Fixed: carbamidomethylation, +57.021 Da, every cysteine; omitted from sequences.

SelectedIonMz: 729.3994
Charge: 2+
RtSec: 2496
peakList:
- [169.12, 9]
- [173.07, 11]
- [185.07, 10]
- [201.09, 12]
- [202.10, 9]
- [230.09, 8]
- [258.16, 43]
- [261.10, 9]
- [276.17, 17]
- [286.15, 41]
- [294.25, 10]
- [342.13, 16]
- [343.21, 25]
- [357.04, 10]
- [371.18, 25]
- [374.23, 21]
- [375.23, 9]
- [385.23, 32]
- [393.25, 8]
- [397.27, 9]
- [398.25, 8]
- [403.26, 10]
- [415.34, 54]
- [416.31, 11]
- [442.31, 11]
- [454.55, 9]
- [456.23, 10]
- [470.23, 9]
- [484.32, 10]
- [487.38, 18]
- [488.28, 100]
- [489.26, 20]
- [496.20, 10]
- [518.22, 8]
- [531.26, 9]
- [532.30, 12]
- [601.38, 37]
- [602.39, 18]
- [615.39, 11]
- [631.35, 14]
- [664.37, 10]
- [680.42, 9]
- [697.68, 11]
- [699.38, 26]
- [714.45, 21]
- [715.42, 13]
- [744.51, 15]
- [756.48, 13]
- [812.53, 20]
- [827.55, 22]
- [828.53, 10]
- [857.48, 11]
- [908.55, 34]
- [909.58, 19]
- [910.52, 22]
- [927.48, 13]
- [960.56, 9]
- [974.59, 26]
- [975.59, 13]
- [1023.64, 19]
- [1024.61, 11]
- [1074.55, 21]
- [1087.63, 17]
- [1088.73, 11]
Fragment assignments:
- y2 +EK, 276.17
- y4 +PD, 488.28
- y5 +L, 601.38
- y6 +L, 714.45
- y7 +I, 827.55
- y8 +M[Oxidation], 974.59
- y9 +I, 1087.63
- b3 +AAD, 258.16
- b4 +I, 371.18
- b5 +I, 484.32
- b6 +M[Oxidation], 631.35
- b7 +I, 744.51
- b8 +L, 857.48
- y3-NH3, 374.23
- y4-H2O, 470.23
- a3, 230.09
- a4, 343.21
- a5, 456.23
- y4+i, 489.26
- y5+i, 602.39
- y6+i, 715.42
- y7+i, 828.53
- y8+i, 975.59
- y9+i, 1088.73
ID: AADIIM[Oxidation]ILLPDEK (99%)
PTMs: oxidation on M6
Molecular formula: C65H112N14O21S
Theoretical neutral mass: 1456.7847 Da
Error: -0.3 ppm
Matched intensity: 46%
Cleavages seen: 8 of 12
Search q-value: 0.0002
Observed mass: 1456.784 Da
Residues the ladder does not order: A1-D3, P10-D11, E12-K13

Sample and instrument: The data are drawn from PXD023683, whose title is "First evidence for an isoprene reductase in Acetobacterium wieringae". Recorded for this sample: organism: enrichment culture (Acetobacterium wieringae and Comamonas sp.); material: cells; medium: H2/bicarbonate minimal medium; treatment: isoprene; time: 10 days. Enzyme: trypsin. Instrument and fragmentation method: Orbitrap Fusion Lumos, HCD. Expect fragment mass errors of up to 0.5 m/z.